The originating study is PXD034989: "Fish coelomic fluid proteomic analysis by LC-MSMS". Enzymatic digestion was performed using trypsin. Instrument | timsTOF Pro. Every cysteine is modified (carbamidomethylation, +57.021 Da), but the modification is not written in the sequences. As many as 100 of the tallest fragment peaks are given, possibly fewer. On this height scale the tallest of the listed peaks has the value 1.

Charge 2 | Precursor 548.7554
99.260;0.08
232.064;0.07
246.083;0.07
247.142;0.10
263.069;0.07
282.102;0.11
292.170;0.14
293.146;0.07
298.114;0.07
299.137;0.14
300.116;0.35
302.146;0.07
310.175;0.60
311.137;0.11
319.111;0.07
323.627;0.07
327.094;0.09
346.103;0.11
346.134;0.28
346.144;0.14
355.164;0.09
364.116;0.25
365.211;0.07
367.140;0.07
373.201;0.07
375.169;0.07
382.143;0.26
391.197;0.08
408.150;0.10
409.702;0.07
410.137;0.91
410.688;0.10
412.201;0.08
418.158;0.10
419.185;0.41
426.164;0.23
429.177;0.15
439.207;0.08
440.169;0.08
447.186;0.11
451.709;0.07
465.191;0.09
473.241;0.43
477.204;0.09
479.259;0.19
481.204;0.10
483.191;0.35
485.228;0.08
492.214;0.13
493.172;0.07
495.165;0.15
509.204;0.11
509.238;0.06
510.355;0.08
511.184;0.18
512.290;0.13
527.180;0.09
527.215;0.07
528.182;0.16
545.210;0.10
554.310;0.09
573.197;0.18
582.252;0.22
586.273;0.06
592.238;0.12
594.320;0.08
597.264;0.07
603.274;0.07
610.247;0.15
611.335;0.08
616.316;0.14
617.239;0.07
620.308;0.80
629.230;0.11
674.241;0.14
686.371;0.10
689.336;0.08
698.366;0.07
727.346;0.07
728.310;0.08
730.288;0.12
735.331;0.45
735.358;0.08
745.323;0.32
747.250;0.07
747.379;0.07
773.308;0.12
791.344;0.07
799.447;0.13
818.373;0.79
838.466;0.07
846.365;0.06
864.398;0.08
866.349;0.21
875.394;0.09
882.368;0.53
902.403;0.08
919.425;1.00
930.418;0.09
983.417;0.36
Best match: LTM[Oxidation]DFYYK
Posterior probability: 0.50
Other contenders: ITM[Oxidation]DFYYK, probability 0.50
Leucine and isoleucine cannot be told apart here.
Neutral mass: 1095.496 Da
Peak identities (first sequence): y7-CH4SO = 919.425 | internal M[Oxidation]DF = 410.137 | y4 = 620.308 | y6-CH4SO = 818.373 | y2 = 310.175 | y6 = 882.368 | y5 = 735.331 | y3 = 473.241 | y7 = 983.417 | internal TM[Oxidation]D = 364.116 | internal DFY = 426.164 | internal TM[Oxidation]DF = 511.184 | y7^2 = 492.214 | internal TM[Oxidation]D-H2O = 346.103 | b4 = 477.204 | y4-NH3 = 603.274 | y4-NH3^2 = 302.146 | y2-NH3 = 293.146